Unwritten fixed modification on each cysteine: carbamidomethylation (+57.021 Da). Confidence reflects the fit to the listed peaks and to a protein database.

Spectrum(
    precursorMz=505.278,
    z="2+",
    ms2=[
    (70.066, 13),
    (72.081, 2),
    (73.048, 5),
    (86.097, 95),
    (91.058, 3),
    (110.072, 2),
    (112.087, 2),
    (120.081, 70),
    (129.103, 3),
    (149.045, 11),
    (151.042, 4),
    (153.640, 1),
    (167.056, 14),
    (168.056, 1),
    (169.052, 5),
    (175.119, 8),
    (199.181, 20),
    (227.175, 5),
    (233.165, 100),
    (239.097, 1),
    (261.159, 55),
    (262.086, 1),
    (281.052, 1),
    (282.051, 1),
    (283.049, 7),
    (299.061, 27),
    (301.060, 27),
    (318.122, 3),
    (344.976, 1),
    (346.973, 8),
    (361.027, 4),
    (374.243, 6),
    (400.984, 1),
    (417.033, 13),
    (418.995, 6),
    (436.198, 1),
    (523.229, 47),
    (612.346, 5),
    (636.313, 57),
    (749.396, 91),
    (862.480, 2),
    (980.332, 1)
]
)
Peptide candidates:
* FIIISTCR (prob. 0.99)
Modified residues: only the fixed ones
Calculated monoisotopic mass: 1008.5426 Da
Bond coverage: 6 of 7
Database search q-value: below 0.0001
Protein match: Uncharacterized protein (NVIE_0772, A0A060HI59)
Organism: Nitrososphaera viennensis
Residues whose order the peaks leave open: T6-C7
Fragment annotation:
86.097: immonium L/I
112.087: immonium R-NH3
120.081: immonium F
175.119: y(1)
199.181: int. II-CO
227.175: int. II
233.165: a(2)
261.159: b(2)
262.086: int. TC
318.122: y(2)-NH3
374.243: b(3)
436.198: y(3)
523.229: y(4)
636.313: y(5)
749.396: y(6)
862.480: y(7)

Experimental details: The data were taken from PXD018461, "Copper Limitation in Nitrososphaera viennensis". The sample derives from Nitrososphaera viennensis EN76. Digestion was done with trypsin. Instrument | Q Exactive Plus. Charge deconvolution was applied to those fragments whose charge was readable.